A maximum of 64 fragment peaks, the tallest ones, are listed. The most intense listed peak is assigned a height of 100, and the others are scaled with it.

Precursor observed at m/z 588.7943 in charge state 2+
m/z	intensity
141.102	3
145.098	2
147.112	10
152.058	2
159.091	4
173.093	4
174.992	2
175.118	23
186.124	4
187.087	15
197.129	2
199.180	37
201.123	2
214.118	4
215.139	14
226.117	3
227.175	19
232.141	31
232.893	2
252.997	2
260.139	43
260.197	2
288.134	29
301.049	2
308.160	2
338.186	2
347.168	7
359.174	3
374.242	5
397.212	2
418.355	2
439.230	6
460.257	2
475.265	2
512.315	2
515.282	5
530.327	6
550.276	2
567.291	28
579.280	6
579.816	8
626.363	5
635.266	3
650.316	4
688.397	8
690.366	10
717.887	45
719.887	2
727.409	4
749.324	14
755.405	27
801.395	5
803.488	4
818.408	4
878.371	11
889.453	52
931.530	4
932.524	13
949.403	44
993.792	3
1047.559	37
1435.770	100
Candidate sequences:
1. TWAQC(cam)GVNLK: 0.99
Mods: carbamidomethylation on C5; Share of listed intensity explained: 23%; Bond coverage: 7 of 9; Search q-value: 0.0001; Measured neutral mass: 1175.574 Da
Assignments: y1 147.11 | y2 260.20 | y3 374.24 | y5 530.33 | y6 690.37 | y7 818.41 | y8 889.45 | b2 288.13 | b3 359.17 | y7-NH3 801.40 | a2 260.14 | Imm-W 159.09

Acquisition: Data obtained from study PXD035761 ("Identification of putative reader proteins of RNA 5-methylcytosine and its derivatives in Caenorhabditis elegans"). The biological material was derived from Caenorhabditis elegans. Sample conditions: material: whole worm lysate, RNA bait pulldown; time: gravid adult; medium: NGM plates with E. coli HB101. The proteins had been digested by trypsin. Measurements were performed with Q Exactive as the instrument. Fragment m/z values are singly charged equivalents where a charge could be assigned, and as recorded otherwise.